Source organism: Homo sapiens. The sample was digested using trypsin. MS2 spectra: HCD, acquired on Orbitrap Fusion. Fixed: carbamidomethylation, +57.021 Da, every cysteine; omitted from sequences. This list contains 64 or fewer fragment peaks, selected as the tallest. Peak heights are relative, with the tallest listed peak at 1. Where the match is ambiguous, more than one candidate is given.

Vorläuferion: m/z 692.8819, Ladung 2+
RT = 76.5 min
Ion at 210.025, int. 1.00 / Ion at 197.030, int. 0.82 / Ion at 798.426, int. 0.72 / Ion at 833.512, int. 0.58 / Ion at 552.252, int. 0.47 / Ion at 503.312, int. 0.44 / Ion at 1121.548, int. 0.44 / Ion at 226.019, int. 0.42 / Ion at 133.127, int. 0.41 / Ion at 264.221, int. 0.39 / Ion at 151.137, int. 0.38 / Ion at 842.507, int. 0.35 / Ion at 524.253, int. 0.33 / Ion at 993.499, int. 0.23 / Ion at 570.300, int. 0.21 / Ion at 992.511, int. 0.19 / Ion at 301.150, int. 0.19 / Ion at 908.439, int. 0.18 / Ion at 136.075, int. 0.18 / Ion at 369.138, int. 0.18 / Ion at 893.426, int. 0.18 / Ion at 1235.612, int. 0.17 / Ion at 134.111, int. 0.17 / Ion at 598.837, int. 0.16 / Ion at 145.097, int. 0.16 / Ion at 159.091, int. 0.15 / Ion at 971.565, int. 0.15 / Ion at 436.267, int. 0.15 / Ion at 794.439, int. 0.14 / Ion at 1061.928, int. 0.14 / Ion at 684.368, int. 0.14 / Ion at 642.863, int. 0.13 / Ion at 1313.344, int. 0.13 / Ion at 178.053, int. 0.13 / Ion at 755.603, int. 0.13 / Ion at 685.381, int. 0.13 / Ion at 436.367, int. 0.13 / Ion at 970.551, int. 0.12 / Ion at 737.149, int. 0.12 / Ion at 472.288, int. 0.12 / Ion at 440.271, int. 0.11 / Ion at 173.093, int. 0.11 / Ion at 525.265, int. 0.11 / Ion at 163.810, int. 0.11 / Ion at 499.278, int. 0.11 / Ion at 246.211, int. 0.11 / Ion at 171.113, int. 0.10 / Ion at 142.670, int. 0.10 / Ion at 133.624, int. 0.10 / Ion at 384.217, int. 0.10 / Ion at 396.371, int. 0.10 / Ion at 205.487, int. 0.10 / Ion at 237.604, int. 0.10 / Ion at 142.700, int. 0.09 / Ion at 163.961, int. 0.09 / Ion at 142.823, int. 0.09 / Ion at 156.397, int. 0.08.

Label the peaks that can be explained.
y1 at 151.137, y2 at 264.221, y7 at 833.512, y8 at 970.551, b2 at 173.093, b3 at 301.150, b5 at 552.252, b8 at 893.426, b9 at 992.511, b10 at 1121.548, y1-H2O at 133.127, y1-NH3 at 134.111, y2-H2O at 246.211, a2 at 145.097, a5 at 524.253, prec-NH3^2 at 684.368

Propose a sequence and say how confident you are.
1. TAQNHPMLVELK[Label:2H(4)] | 99%

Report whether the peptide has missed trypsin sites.
Zero missed sites.

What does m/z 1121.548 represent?
m/z 1121.548: b10, the first 10 residues (TAQNHPMLVE), charge 1+.

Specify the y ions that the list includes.
y1, y2, y7 and y8.

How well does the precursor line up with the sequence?
The error is +0.7 ppm, given a calculated m/z of 692.8814.